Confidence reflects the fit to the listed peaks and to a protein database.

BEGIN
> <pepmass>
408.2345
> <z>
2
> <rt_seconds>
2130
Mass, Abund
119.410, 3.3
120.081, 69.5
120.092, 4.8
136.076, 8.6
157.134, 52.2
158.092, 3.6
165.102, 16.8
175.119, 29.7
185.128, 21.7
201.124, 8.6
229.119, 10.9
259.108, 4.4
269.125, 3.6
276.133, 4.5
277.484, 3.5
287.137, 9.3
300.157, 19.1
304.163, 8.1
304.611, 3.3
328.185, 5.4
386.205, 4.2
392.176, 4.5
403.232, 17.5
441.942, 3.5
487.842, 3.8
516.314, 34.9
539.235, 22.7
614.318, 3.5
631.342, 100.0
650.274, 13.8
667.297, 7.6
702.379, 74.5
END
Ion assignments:
175.119: y1 +R
304.163: y2 +E
403.232: y3 +V
516.314: y4 +L
631.342: y5 +D
702.379: y6 +A
185.128: b2 +LA
300.157: b3 +D
158.092: y1-NH3
287.137: y2-NH3
386.205: y3-NH3
614.318: y5-NH3
157.134: a2
201.124: internal-DL-CO
229.119: internal-DL
328.185: internal-DLV
Top candidate: LADLVER
ID confidence: confident, 99%
Modified residues: none
Chemical formula: C35H62N10O12
Mass error: -0.5 ppm
Share of listed intensity explained: 69%
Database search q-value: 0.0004

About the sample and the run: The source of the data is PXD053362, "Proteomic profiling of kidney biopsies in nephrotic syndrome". Biological source: Homo sapiens. Conditions of this sample: material: laser-microdissected kidney biopsy tissue (FFPE); clinical group: idiopathic nephrotic syndrome. Peptides were produced with trypsin as the protease. Peptides were fragmented with HCD and the spectra were recorded on Orbitrap Exploris 480.